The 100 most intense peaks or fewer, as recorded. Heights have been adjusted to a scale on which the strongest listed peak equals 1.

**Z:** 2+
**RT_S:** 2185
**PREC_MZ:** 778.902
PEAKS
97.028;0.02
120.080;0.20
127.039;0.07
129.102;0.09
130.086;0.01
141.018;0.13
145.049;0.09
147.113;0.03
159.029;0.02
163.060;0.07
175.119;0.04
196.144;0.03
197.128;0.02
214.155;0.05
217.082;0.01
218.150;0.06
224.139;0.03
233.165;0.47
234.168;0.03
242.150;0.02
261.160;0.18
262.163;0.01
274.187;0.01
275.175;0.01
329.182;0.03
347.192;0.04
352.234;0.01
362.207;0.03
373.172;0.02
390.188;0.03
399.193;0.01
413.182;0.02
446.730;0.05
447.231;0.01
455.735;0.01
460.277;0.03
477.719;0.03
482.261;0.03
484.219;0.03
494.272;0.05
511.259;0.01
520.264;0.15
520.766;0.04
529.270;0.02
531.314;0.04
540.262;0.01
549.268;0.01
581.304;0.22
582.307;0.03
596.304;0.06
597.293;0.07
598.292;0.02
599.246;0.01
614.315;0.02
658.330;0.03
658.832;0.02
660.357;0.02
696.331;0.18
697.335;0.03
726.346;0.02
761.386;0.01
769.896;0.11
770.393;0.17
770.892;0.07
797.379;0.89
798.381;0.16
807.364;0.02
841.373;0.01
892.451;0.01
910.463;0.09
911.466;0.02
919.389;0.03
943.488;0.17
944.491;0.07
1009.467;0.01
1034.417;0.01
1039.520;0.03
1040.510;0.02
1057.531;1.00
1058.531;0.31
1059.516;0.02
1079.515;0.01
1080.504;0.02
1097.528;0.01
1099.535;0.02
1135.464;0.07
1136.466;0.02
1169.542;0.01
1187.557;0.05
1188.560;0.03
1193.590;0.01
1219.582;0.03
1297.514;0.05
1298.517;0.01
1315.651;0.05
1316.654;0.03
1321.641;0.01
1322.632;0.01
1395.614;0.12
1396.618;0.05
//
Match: QLKEDPWEAIEAK, 99%
PTMs: none
Elemental formula: C70H109N17O23
Explained intensity: 24%
Cleavages seen: 9 of 12
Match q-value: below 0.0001
Precursor neutral mass: 1555.789 Da
Interpreted peaks: 147.113 = y1, 218.150 = y2, 347.192 = y3, 460.277 = y4, 531.314 = y5, 660.357 = y6, 943.488 = y8, 1187.557 = y10, 1315.651 = y11, 658.330 = y11++, 242.150 = b2, 614.315 = b5, 1097.528 = b9, 549.268 = b9++, 129.102 = y1-H2O, 130.086 = y1-NH3, 329.182 = y3-H2O, 1040.510 = y9-H2O, 1169.542 = y10-H2O, 224.139 = b2-H2O, 352.234 = b3-H2O, 482.261 = b4-NH3, 596.304 = b5-H2O, 597.293 = b5-NH3, 1009.467 = b8-NH3, 1079.515 = b9-H2O, 1080.504 = b9-NH3, 540.262 = b9-H2O++, 1193.590 = b10-NH3, 1321.641 = b11-H2O, 1322.632 = b11-NH3, 214.155 = a2, 769.896 = prec-H2O++, 770.393 = prec-NH3++, 373.172 = int KED, 413.182 = int PWE, 484.219 = int PWEA, 726.346 = int PWEAIE, 598.292 = b5-NH3 13C, 658.832 = y11++ 13C, 770.892 = prec-NH3++ 13C, 944.491 = y8 13C, 1188.560 = y10 13C, 1316.654 = y11 13C

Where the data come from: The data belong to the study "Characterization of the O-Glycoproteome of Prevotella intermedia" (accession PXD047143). Sample organism: Prevotella intermedia ATCC 25611 = DSM 20706. The sample: strain: ATCC 25611. Peptides were generated by digestion with trypsin. Note that the instrument was Orbitrap Fusion Lumos.